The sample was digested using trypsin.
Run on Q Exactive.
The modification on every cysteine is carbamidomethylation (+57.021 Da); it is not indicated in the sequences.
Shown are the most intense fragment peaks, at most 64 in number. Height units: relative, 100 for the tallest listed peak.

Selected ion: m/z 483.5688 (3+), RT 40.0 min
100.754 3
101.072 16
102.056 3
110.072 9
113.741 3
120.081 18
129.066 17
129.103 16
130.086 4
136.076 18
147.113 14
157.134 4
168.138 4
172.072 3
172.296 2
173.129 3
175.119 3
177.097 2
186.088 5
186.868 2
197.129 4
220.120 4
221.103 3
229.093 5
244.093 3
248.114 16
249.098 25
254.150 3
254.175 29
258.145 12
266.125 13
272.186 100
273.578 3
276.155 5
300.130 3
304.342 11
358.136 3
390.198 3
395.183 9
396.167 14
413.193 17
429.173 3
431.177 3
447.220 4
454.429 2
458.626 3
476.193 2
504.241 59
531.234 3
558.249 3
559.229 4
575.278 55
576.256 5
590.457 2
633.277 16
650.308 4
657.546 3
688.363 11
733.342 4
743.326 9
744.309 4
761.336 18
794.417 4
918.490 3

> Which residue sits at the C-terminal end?
K, that is, lysine.

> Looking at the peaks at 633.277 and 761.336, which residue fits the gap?
Gap 128.059: glutamine (Q), residue mass 128.059.

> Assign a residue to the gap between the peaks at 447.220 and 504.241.
The residue matching the gap of 57.021 is glycine (G), residue mass 57.021.

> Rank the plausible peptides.
QHFYGQLAGGNEK
How sure: 0.99

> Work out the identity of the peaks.
101.072: a1, 102.056: E immonium, 110.072: H immonium, 120.081: F immonium, 129.066: int AG, 129.103: y1-H2O, 130.086: y1-NH3, 136.076: Y immonium, 147.113: y1, 172.072: int GN, 186.088: int GQ, 229.093: int GGN, 244.093: int NE, 248.114: b2-H2O, 249.098: b2-NH3, 258.145: y2-H2O, 266.125: b2, 276.155: y2, 300.130: int AGGN, 358.136: int GGNE, 390.198: y3, 395.183: b3-H2O, 396.167: b3-NH3, 413.193: b3, 447.220: y4, 504.241: y5, 558.249: b4-H2O, 559.229: b4-NH3, 575.278: y6, 576.256: b4, 633.277: b5, 688.363: y7, 733.342: a6, 743.326: b6-H2O, 744.309: b6-NH3, 761.336: b6